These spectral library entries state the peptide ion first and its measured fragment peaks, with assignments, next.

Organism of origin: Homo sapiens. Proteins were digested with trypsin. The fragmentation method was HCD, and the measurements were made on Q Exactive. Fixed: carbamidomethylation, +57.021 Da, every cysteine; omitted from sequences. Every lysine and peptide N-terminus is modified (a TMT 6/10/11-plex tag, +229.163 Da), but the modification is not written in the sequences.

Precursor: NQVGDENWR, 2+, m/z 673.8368
132.08|6.5
158.09|20.3 "y1-NH3"
159.09|53.4 "Imm-W"
166.06|7.7
173.15|8.3
175.12|62.4 "y1"
176.16|9.4
186.15|7.9
188.16|10.5
230.17|86.3 "cleaved tag"
235.12|31.4
244.09|7.9 "internal-EN"
247.20|6.8
248.18|12.4
273.13|9.2
273.21|11.2
284.10|6.5
299.15|10.8
316.22|14.4 "a1"
327.15|12.5
344.17|18.5 "y2-NH3"
344.21|44.3 "b1"
361.20|19.1 "y2"
361.24|7.5
364.16|9.8
376.28|17.0
390.20|18.4
433.24|54.6
444.28|19.5 "a2"
447.31|9.1
458.22|15.7 "y3-NH3"
472.27|69.1 "b2"
475.24|36.8 "y3"
530.26|29.0
541.20|6.2
543.35|14.3 "a3"
555.26|7.1
571.34|31.2 "b3"
586.27|7.8 "y4-H2O"
604.28|100.0 "y4"
610.38|9.4
612.23|6.9
628.36|17.3 "b4"
665.33|20.7 "p-NH3++"
679.40|21.7
726.36|9.5 "b5-NH3"
743.39|81.5 "b5"
776.33|26.8 "y6"
808.44|6.8
844.44|5.9 "a6"
872.43|28.5 "b6"
875.40|20.3 "y7"
958.48|10.5 "a7"
985.45|7.4 "y8-H2O"
986.48|41.0 "b7"
1003.46|8.0 "y8"
1100.47|6.2
1117.50|20.6
1171.52|6.4
1172.51|15.2
1174.52|12.4
1188.54|25.4
1189.54|68.2
1192.55|52.1
P(correct): 99%

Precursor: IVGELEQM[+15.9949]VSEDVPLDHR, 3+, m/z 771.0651
167.08|2.9
175.12|20.1 "y1"
183.15|2.7
187.11|2.9 "internal-VS"
195.08|5.0
212.10|3.1
217.08|3.4 "internal-SE"
219.12|5.1 "internal-M[+15.9949]V-CO"
230.17|17.6 "cleaved tag"
240.10|8.7 "internal-EQ-H2O"
243.13|7.5 "internal-EL"
247.11|3.0 "internal-M[+15.9949]V"
247.13|2.4
248.18|3.9
252.15|2.8
253.09|3.4 "internal-DH"
258.11|3.5 "internal-EQ"
259.08|3.5
276.10|2.5 "internal-QM[+15.9949]"
277.14|2.8
294.17|7.6 "y2-H2O"
295.15|4.3 "y2-NH3"
312.18|100.0 "y2"
315.26|7.3 "a1"
319.17|3.4 "y5++"
326.17|4.1 "internal-PLD"
332.11|8.3 "internal-SED"
343.25|16.7 "b1"
371.24|4.7
375.23|2.9
376.28|5.3
427.21|3.5 "y3"
431.18|3.1 "internal-VSED"
435.24|2.1
435.76|6.8
442.32|12.2 "b2"
499.34|8.3 "b3"
540.29|3.4 "y4"
541.31|8.1
564.30|5.0
573.31|7.0
577.31|3.6
600.39|9.8 "a4"
619.33|2.3 "y5-H2O"
620.31|5.1 "y5-NH3"
627.39|3.2
628.39|72.5 "b4"
637.34|31.9 "y5"
713.48|6.3 "a5"
723.46|2.2 "b5-H2O"
736.41|20.2 "y6"
741.47|48.8 "b5"
842.52|6.9 "a6"
851.44|8.8 "y7"
870.51|39.0 "b6"
887.54|2.2
980.48|5.4 "y8"
980.57|2.6 "b7-H2O"
998.57|17.4 "b7"
1049.50|2.2 "y9-H2O"
1067.51|19.2 "y9"
1081.62|4.2 "b8-CH4SO"
1145.61|2.9 "b8"
1166.58|5.8 "y10"
P(correct): 99%